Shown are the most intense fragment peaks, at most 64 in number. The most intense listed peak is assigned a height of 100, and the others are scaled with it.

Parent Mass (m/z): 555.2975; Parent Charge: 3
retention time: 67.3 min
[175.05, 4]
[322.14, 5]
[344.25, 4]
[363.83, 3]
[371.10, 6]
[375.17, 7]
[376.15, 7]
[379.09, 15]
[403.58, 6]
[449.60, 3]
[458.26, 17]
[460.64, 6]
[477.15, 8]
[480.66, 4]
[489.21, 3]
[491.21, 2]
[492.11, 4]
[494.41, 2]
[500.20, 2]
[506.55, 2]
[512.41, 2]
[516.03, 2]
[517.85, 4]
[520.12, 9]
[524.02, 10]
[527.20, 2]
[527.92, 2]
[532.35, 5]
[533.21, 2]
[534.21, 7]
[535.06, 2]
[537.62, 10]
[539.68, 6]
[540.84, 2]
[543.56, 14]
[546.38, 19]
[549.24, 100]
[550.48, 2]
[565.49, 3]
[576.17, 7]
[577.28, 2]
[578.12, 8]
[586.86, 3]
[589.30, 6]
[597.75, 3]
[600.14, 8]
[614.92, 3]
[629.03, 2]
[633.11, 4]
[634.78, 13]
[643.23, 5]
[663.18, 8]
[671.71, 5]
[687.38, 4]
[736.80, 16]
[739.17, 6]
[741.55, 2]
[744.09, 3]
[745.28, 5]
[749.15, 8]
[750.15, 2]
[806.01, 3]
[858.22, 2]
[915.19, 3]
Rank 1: [TMT6plex]-GLSISGNGPC[Carbamidomethyl]LGFR, probability 99%
Precursor error: -0.5 ppm
Backbone bonds with an ion: 10 of 13
From protein: Long-chain-fatty-acid--CoA ligase 6 (Acsl6, Q91WC3)
Explained peaks:
ion	m/z
y1	175.05
y2	322.14
y3	379.09
y4	492.11
y6	749.15
y7^2	403.58
y8^2	460.64
y9^2	489.21
y11^2	589.30
b4	600.14
b5	687.38
b7	858.22
b8	915.19
b8^2	458.26
y10-17^2 or y10-18^2	524.02
b11-18^2 or b11-17^2	634.78
b13-18^2 or b13-17^2	736.80
precursor-18^3	549.24
y6+i	750.15

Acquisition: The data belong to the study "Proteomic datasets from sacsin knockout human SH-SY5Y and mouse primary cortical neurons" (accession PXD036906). In terms of species, the sample is from Mus musculus. Protein digestion was performed with trypsin. Fragment ions were generated by CID. Low-resolution MS/MS; allow 0.5 m/z on fragment masses.